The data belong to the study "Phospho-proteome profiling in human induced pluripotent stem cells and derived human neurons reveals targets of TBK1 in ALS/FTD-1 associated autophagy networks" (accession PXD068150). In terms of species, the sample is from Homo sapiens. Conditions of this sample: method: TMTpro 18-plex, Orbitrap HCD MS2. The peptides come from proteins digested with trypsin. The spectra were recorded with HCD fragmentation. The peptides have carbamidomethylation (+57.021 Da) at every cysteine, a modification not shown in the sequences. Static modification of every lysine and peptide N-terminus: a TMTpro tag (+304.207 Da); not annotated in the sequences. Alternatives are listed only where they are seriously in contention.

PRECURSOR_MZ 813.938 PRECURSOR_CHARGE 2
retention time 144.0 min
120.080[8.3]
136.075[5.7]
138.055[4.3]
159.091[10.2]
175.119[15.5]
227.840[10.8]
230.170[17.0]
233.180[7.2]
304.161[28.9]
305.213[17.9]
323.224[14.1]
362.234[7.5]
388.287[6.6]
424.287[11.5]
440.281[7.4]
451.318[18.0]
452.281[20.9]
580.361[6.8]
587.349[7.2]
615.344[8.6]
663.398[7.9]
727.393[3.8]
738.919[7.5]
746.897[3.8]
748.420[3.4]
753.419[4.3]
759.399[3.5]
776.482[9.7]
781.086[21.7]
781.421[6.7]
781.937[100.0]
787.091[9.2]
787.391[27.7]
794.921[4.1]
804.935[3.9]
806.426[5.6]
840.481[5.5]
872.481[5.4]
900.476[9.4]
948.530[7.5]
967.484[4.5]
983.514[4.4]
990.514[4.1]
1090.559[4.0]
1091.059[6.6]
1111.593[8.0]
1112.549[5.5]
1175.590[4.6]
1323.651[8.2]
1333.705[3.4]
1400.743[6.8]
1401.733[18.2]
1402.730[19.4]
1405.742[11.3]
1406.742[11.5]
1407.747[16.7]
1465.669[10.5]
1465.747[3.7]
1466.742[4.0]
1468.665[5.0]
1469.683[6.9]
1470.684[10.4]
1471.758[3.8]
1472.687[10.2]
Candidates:
* FYGDLM(+15.99)EK	99%
Modified residues: oxidation on M6 | Bond coverage: 6 of 7 | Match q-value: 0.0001 | Protein match: Probable ATP-dependent RNA helicase DDX23 (DDX23, Q9BUQ8) | Location: 319-326 | Precursor neutral mass: 1625.861 Da | Order not fixed by the main ion series: G3-D4
Ion assignments: 120.08 is F immonium, 136.08 is Y immonium, 305.21 is tag ion, 424.29 is a1, 451.32 is y1, 452.28 is b1, 580.36 is y2, 587.35 is a2, 615.34 is b2, 663.40 is y3-CH4SO, 727.39 is y3, 759.40 is a4, 776.48 is y4-CH4SO, 781.94 is p-CH4SO^2, 787.39 is b4, 804.94 is p-H2O^2, 840.48 is y4, 872.48 is a5, 900.48 is b5, 948.53 is y6-CH4SO, 983.51 is b6-CH4SO, 1111.59 is y7-CH4SO, 1112.55 is b7-CH4SO, 1175.59 is y7